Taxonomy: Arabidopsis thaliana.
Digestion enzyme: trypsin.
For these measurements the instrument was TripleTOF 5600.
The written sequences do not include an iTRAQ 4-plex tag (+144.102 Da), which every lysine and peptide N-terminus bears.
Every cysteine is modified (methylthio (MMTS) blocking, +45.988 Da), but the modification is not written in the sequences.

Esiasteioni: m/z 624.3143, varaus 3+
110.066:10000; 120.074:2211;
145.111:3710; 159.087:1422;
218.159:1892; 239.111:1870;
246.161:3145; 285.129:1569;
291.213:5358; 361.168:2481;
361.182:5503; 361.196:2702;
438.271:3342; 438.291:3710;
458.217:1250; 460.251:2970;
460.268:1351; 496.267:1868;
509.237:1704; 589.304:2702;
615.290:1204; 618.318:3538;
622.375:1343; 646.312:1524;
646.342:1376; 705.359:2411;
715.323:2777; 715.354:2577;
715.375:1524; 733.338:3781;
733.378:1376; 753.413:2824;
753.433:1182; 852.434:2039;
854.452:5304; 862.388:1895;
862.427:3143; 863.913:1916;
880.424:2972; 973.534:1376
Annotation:
ion	m/z
y1	291.21
y2	438.29
y4	753.41
y5	854.45
y6^2+	496.27
b1	246.16
b2	361.18
b3	460.25
b4	589.30
b5	646.31
b6	733.34
b7	880.42
b8^2+	509.24
b10-H2O^2+	615.29
a1	218.16
p-H2O^3+	618.32
intact tag	145.11
Likeliest peptide: TDVEGSFHTEWFK
Confidence in the match: secure
Modified residues: only the fixed ones
Molecular formula: C81[13C]6H123N19[15N]2O25
Error: +3.7 ppm
Intensity explained: 50%
Bond coverage: 11 of 12
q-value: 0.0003
Taxon: Arabidopsis thaliana